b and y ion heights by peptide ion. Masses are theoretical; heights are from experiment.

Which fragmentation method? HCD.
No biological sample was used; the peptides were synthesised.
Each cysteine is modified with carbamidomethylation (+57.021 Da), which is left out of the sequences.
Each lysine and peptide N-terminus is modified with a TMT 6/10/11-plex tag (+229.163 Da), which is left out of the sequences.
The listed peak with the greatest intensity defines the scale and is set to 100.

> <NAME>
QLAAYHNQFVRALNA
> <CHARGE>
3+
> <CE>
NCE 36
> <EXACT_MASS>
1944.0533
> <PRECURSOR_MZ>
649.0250
peak_mz	relative abundance %	Annotation
120.081	2	imm(F)
204.098	5	y2
358.229	15	b1
457.258	22	b6 2+
471.313	17	b2
514.280	30	b7 2+
542.350	39	b3
544.320	11	y5
578.309	17	b8 2+
585.312	11	y10 2+
613.387	100	b4
651.843	7	b9 2+
701.377	4	b10 2+
776.450	77	b5
779.428	4	b11 2+
790.457	24	y7
794.423	2	y14 2+
814.947	4	b12 2+
871.489	3	b13 2+
913.509	3	b6
918.516	22	y8
928.510	3	b14 2+
1032.558	41	y9
1169.617	6	y10
1332.681	2	y11

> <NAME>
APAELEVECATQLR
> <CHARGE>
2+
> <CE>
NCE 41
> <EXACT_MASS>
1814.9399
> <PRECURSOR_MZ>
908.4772
peak_mz	relative abundance %	Annotation
175.119	61	y1
288.203	11	y2
301.207	100	b1
398.260	10	b2
416.262	9	y3
469.297	13	b3
517.309	9	y4
588.346	12	y5
598.340	55	b4
711.424	23	b5
748.377	29	y6
840.466	49	b6
877.420	12	y7
939.535	10	b7
976.488	23	y8
1068.578	12	b8
1105.531	11	y9
1218.615	15	y10
1228.608	3	b9
1299.645	2	b10
1347.657	5	y11
1418.694	6	y12
1515.747	23	y13

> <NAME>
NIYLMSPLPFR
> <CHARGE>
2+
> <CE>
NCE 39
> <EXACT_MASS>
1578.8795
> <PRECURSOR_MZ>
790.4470
peak_mz	relative abundance %	Annotation
175.119	39	y1
322.187	3	y2
344.213	100	b1
419.240	26	y3
457.297	56	b2
532.324	2	y4
620.361	58	b3
629.377	20	y5
716.409	23	y6
733.445	54	b4
847.449	22	y7
864.485	28	b5
951.517	31	b6
960.534	21	y8
1048.570	1	b7
1123.597	33	y9
1161.654	11	b8
1236.681	17	y10

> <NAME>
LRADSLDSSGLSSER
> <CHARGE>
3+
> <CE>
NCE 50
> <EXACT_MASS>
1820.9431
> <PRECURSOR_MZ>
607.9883
peak_mz	relative abundance %	Annotation
175.119	100	y1
250.181	33	b2 2+
285.700	4	b3 2+
304.162	8	y2
343.213	89	b4 2+
343.254	29	b1
386.729	17	b5 2+
391.194	11	y3
443.271	6	b6 2+
478.226	27	y4
499.355	5	b2
500.785	46	b7 2+
544.301	9	b8 2+
570.393	4	b3
587.817	4	b9 2+
591.310	5	y5
616.328	5	b10 2+
648.331	21	y6
685.419	17	b4
735.363	9	y7
772.451	7	b5
822.395	23	y8
937.422	7	y9
1000.562	13	b7
1087.594	4	b8
1231.648	4	b10

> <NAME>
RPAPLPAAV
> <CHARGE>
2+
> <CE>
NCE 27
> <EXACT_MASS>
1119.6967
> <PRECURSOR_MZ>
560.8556
peak_mz	relative abundance %	Annotation
118.086	2	y1
189.123	11	y2
260.160	1	y3
326.211	1	b4 2+
357.213	35	y4
382.753	14	b5 2+
386.271	6	b1
431.279	14	b6 2+
466.798	49	b7 2+
502.316	100	b8 2+
554.361	3	b3
567.350	2	y6
735.440	2	y8
764.498	18	b5
932.588	4	b7
1003.625	2	b8

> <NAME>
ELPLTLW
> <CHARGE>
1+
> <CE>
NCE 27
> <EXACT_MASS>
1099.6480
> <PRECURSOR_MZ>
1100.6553
peak_mz	relative abundance %	Annotation
359.213	33	b1
472.297	100	b2
569.350	7	b3
629.366	30	y5
682.434	35	b4
742.450	10	y6
783.481	64	b5
896.565	80	b6